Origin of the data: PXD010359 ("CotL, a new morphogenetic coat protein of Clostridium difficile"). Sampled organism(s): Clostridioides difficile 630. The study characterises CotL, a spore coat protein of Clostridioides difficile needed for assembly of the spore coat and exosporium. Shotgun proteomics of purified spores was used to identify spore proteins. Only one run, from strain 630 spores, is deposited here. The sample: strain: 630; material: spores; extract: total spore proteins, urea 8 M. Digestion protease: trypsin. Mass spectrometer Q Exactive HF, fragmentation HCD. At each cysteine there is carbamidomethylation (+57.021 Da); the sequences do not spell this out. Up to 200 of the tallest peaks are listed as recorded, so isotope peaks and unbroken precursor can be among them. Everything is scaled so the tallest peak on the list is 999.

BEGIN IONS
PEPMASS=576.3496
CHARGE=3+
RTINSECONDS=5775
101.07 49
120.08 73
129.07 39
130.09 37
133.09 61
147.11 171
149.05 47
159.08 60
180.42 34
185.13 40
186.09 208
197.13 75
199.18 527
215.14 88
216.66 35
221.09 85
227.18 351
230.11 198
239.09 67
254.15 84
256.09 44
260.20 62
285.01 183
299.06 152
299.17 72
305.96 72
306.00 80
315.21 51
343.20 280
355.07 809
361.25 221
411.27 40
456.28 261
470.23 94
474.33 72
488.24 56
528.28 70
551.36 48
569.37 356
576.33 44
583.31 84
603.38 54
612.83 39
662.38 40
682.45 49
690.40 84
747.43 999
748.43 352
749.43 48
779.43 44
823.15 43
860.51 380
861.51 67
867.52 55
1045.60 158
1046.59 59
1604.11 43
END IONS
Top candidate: ILITGALGQIGSELTIK 0.99
Chemical formula: C78H139N19O24 | Share of listed intensity explained: 66% | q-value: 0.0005 | Source protein: L-threonine 3-dehydrogenase (CD630_17920, Q187A2) | Protein positions: 4-20 | Organism: Clostridioides difficile | Precursor neutral mass: 1726.027 Da
Fragment annotation:
| m/z | ion |
|---|---|
| 147.11 | y1 |
| 260.20 | y2 |
| 361.25 | y3 |
| 474.33 | y4 |
| 603.38 | y5 |
| 690.40 | y6 |
| 747.43 | y7 |
| 860.51 | y8 |
| 1045.60 | y10 |
| 227.18 | b2 |
| 569.37 | b6 |
| 682.45 | b7 |
| 867.52 | b9 |
| 130.09 | y1-NH3 |
| 551.36 | b6-H2O |
| 199.18 | a2 |
| 129.07 | internal GA |
| 159.08 | internal TG |
| 185.13 | internal AL |
| 186.09 | internal GQ |
| 197.13 | internal IT-H2O |
| 215.14 | internal IT |
| 230.11 | internal TGA |
| 299.17 | internal LGQ |
| 343.20 | internal ITGA |
| 101.07 | Imm-Q |
| 748.43 | y7 M+1 |
| 749.43 | y7 M+2 |
| 861.51 | y8 M+1 |
| 1046.59 | y10 M+1 |